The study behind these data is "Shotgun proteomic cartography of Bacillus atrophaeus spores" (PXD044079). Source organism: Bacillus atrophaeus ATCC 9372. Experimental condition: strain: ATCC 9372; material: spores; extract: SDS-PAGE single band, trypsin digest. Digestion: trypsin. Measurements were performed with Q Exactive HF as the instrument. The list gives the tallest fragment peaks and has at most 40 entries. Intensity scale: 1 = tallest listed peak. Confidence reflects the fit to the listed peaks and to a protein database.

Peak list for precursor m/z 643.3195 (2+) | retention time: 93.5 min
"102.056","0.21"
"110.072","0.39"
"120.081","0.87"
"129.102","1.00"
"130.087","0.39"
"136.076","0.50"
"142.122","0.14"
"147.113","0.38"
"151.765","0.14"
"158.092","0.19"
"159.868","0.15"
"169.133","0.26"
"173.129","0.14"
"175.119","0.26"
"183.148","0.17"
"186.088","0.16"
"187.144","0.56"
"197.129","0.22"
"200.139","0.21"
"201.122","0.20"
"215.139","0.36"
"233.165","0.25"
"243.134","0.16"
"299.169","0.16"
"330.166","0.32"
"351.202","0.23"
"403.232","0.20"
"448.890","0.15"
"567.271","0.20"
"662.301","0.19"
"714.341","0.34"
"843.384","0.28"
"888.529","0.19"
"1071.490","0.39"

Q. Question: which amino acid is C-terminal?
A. K, that is, lysine.

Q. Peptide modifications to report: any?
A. No reportable modification.

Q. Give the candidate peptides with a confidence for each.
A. LTDLEFSEGFK
Estimated probability: 99%

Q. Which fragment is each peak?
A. 102.056 is imm. E | 120.081 is imm. F | 129.102 is y1-H2O | 130.087 is y1-NH3 | 147.113 is y1 | 187.144 is a2 | 197.129 is b2-H2O | 215.139 is b2 | 243.134 is LE internal | 330.166 is b3 | 351.202 is y3 | 567.271 is y5 | 714.341 is y6 | 843.384 is y7 | 1071.490 is y9